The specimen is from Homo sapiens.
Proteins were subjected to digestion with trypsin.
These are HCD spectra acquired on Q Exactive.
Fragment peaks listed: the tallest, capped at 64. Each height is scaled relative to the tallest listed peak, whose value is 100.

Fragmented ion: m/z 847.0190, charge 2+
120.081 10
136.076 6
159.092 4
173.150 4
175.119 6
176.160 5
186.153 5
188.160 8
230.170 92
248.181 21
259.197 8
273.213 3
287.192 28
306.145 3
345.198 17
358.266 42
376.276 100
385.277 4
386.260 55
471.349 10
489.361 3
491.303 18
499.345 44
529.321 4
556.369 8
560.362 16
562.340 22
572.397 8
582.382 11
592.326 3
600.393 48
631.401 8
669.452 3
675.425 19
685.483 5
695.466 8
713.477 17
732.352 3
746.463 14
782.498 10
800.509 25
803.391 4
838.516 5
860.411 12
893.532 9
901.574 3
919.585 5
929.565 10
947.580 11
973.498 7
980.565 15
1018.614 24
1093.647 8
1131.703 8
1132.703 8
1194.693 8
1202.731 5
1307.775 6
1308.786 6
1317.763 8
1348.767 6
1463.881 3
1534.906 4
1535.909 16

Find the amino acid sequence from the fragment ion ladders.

The precursor at m/z 847.0190 with charge 2+ has a neutral mass of 1692.023 Da.

From the C-terminus, the y series, with water plus one proton (19.018) as its origin:
y1 376.276: +357.258 = K(+229.16)
y2 491.303: +115.027 = D
y3 562.340: +71.037 = A
y4 675.425: +113.085 = L/I
y5 746.463: +71.038 = A
y6 893.532: +147.069 = F
y7 980.565: +87.033 = S
y8 1093.647: +113.082 = L/I
y9 1194.693: +101.046 = T
y10 1307.775: +113.082 = L/I
Last y ion to whole peptide (MH+): 385.26 = tentatively R, or G + V, after taking off the terminal +229.16, order unknown

The b series is read from the N-terminus and starts from a proton (1.007):
b1 287.192: +286.185 = G with the terminal +229.16
b2 386.260: +99.068 = V
b3 499.345: +113.085 = L/I
b4 600.393: +101.048 = T
b5 713.477: +113.084 = L/I
b6 800.509: +87.032 = S
b7 947.580: +147.071 = F
b8 1018.614: +71.034 = A
b9 1131.703: +113.089 = L/I
b10 1202.731: +71.028 = A
b11 1317.763: +115.032 = D
The whole peptide (MH+ - H2O) lies 357.26 above the last b ion, matching K(+229.16)

Peptide match (tmt)-GVLTLSFALADK(tmt); calc. mass 1692.023 Da. Note that the steps do not separate L from I.

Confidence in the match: very high, 99%
Fragment matches:
120.081: Imm-F
230.170: cleaved tag
259.197: a(1)
287.192: b(1)
306.145: int. SFA
358.266: a(2)
376.276: y(1)
386.260: b(2)
471.349: a(3)
491.303: y(2)
499.345: b(3)
562.340: y(3)
572.397: a(4)
582.382: b(4)-H2O
600.393: b(4)
675.425: y(4)
685.483: a(5)
695.466: b(5)-H2O
713.477: b(5)
746.463: y(5)
782.498: b(6)-H2O
800.509: b(6)
893.532: y(6)
919.585: a(7)
929.565: b(7)-H2O
947.580: b(7)
980.565: y(7)
1018.614: b(8)
1093.647: y(8)
1131.703: b(9)
1132.703: b(9) 13C
1194.693: y(9)
1202.731: b(10)
1307.775: y(10)
1308.786: y(10) 13C
1317.763: b(11)